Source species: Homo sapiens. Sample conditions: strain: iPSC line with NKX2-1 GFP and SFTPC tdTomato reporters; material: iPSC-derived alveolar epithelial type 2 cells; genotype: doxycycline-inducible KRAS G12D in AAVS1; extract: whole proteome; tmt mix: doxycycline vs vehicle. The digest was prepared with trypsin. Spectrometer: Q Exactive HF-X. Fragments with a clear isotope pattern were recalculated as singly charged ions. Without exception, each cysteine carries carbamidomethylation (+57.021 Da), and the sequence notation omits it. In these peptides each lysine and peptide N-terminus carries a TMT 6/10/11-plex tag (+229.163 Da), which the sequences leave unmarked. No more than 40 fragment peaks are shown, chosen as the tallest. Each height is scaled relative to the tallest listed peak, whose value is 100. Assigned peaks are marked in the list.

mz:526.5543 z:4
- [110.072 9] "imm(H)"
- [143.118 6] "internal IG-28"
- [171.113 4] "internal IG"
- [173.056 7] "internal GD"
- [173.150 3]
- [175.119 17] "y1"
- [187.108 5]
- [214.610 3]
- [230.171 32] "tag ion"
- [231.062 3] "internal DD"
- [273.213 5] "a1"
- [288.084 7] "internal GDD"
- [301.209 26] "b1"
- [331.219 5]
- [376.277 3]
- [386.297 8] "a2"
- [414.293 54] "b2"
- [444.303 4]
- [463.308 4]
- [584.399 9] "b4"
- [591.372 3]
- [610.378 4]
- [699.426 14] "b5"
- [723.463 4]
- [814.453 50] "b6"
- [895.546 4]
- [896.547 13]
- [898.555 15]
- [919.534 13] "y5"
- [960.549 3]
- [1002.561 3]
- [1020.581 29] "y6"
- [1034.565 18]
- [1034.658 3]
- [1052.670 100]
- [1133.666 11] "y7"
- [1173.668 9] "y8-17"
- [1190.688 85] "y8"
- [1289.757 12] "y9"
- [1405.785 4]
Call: ALIGDDVGLTSYKHR
Probability correct: 0.99
Modifications: only the fixed ones | Chemical formula: C88[13C]8H157N23[15N]2O27 | Theoretical neutral mass: 2102.1890 Da | Mass error: -0.4 ppm | Share of listed intensity explained: 67% | From protein: Nuclear cap-binding protein subunit 3 (NCBP3, Q53F19) | Position in protein: 317-331 | Protein's organism: Homo sapiens | Neutral mass: 2102.188 Da